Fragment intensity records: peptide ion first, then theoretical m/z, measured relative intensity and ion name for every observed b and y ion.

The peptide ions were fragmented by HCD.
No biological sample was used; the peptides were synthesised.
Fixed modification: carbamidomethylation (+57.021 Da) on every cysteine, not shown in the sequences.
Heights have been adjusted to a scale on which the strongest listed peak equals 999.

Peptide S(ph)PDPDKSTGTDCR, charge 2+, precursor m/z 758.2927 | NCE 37
175.119, int 60 = y1
265.058, int 70 = b2
335.150, int 999 = y2
380.085, int 50 = b3
450.177, int 40 = y3
462.714, int 160 = y8^2
520.227, int 90 = y9^2
551.224, int 60 = y4
568.754, int 969 = y10^2
591.222, int 10 = b11^2
608.246, int 210 = y5
626.267, int 60 = y11^2
674.794, int 130 = y12^2
709.293, int 829 = y6
796.325, int 749 = y7
924.420, int 320 = y8
1039.447, int 160 = y9
1136.500, int 599 = y10
1251.527, int 50 = y11

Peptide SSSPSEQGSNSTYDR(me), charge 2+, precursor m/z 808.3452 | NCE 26
189.135, int 20 = y1
304.162, int 20 = y2
446.188, int 10 = b5
467.225, int 20 = y3
568.273, int 20 = y4
575.231, int 30 = b6
655.305, int 40 = y5
677.797, int 999 = y12^2
703.289, int 50 = b7
721.313, int 340 = y13^2
769.348, int 40 = y6
856.380, int 50 = y7
913.401, int 230 = y8
1041.460, int 140 = y9
1170.502, int 40 = y10
1257.534, int 30 = y11
1354.587, int 40 = y12

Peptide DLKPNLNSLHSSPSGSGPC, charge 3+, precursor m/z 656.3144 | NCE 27
179.048, int 150 = y1
229.118, int 20 = b2
276.101, int 999 = y2
333.123, int 320 = y3
357.213, int 30 = b3
420.155, int 40 = y4
477.176, int 20 = y5
566.809, int 30 = b10^2
610.325, int 20 = b11^2
653.841, int 90 = b12^2
661.261, int 30 = y7
681.393, int 20 = b6
745.884, int 60 = b14^2
774.394, int 70 = b15^2
805.865, int 10 = y16^2
817.910, int 130 = b16^2
846.421, int 410 = b17^2
995.552, int 20 = b9
1132.611, int 20 = b10
1219.643, int 10 = b11
1306.675, int 40 = b12

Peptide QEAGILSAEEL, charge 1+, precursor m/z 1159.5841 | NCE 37
132.102, int 154 = y1
258.108, int 999 = b2
329.146, int 461 = b3
386.167, int 753 = b4
499.251, int 154 = b5

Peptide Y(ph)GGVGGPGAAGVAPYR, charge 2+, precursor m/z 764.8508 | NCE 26
175.119, int 50 = y1
301.058, int 120 = b2
358.080, int 380 = b3
435.235, int 480 = y3
457.148, int 110 = b4
479.759, int 110 = y10^2
506.272, int 490 = y4
508.270, int 40 = y11^2
514.170, int 120 = b5
536.780, int 60 = y12^2
571.191, int 190 = b6
586.315, int 70 = y13^2
605.341, int 50 = y5
614.825, int 80 = y14^2
643.336, int 20 = y15^2
662.362, int 350 = y6
725.265, int 30 = b8
733.399, int 370 = y7
796.303, int 120 = b9
804.436, int 80 = y8
861.458, int 70 = y9
867.340, int 110 = b10
924.361, int 30 = b11
958.510, int 549 = y10
1015.532, int 390 = y11
1023.430, int 150 = b12
1072.553, int 999 = y12
1094.467, int 130 = b13

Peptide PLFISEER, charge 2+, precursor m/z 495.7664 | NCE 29
175.119, int 60 = y1
211.144, int 390 = b2
304.162, int 90 = y2
358.213, int 150 = b3
433.204, int 30 = y3
471.297, int 20 = b4
520.236, int 230 = y4
633.320, int 330 = y5
780.389, int 999 = y6
893.473, int 320 = y7

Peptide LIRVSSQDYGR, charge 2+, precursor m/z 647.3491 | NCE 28
175.119, int 60 = y1
227.175, int 40 = b2
232.140, int 10 = y2
383.277, int 70 = b3
395.204, int 999 = y3
482.345, int 10 = b4
510.231, int 10 = y4
534.265, int 50 = y9^2
569.377, int 10 = b5
725.321, int 30 = y6
784.468, int 30 = b7
812.353, int 80 = y7
899.495, int 899 = b8
911.422, int 130 = y8
1062.558, int 40 = b9
1119.579, int 50 = b10

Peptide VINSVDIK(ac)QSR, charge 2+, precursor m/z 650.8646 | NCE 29
175.119, int 40 = y1
213.160, int 360 = b2
262.151, int 80 = y2
327.203, int 140 = b3
390.210, int 130 = y3
414.235, int 100 = b4
444.251, int 10 = y7^2
487.767, int 10 = y8^2
513.303, int 10 = b5
544.788, int 40 = y9^2
560.315, int 270 = y4
601.330, int 10 = y10^2
628.330, int 40 = b6
673.399, int 250 = y5
788.426, int 949 = y6
887.495, int 340 = y7
911.520, int 30 = b8
974.527, int 390 = y8
1088.569, int 999 = y9
1201.654, int 20 = y10